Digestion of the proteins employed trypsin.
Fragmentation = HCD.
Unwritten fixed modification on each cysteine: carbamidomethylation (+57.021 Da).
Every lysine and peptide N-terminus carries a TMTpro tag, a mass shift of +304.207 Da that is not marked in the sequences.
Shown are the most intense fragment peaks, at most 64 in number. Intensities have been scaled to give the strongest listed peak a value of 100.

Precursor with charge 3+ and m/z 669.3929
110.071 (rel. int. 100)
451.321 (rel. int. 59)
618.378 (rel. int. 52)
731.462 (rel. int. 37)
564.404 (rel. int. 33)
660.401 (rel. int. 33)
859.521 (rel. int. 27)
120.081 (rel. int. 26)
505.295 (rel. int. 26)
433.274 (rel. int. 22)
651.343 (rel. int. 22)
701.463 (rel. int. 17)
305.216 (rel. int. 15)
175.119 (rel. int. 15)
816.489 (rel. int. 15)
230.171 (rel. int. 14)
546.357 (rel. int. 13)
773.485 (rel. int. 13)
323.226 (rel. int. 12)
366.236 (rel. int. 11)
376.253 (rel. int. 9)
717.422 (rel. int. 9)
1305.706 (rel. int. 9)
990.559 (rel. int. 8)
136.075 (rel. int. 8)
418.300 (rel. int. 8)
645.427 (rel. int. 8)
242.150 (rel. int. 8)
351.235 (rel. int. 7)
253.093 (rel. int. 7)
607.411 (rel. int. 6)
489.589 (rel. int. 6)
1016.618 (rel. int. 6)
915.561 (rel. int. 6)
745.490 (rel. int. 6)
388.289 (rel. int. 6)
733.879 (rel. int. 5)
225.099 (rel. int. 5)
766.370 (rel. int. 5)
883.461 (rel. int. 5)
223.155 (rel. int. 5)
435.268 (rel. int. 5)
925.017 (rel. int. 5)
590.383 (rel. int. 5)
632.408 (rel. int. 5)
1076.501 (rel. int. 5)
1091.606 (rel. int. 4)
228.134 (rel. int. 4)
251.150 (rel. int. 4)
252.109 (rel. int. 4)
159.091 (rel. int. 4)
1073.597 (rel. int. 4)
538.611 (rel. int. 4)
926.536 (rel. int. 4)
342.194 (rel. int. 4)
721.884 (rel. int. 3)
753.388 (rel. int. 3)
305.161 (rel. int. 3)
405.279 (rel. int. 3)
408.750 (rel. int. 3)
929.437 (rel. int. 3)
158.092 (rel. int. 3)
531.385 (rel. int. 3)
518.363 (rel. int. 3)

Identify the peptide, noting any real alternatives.
- AEILQMTVDHLK 99%

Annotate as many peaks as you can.
110.071 -> H immonium, 223.155 -> HL-CO internal, 225.099 -> DH-CO internal, 242.150 -> LQ internal, 251.150 -> HL internal, 253.093 -> DH internal, 305.216 -> whole tag, 351.235 -> y3 2+, 376.253 -> b1, 408.750 -> y4 2+, 451.321 -> y1, 505.295 -> b2, 564.404 -> y2, 590.383 -> a3, 618.378 -> b3, 701.463 -> y3, 721.884 -> b10 2+, 731.462 -> b4, 816.489 -> y4, 859.521 -> b5, 915.561 -> y5, 990.559 -> b6, 1073.597 -> b7-H2O, 1091.606 -> b7, 1305.706 -> b9

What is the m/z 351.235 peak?
The ion y3 2+ gives the peak at m/z 351.235; it corresponds to the last 3 residues (HLK), charge 2+.

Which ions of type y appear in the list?
y1, y2, y3, y4 and y5.

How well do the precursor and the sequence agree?
+2.1 ppm, based on a calculated m/z of 669.3915.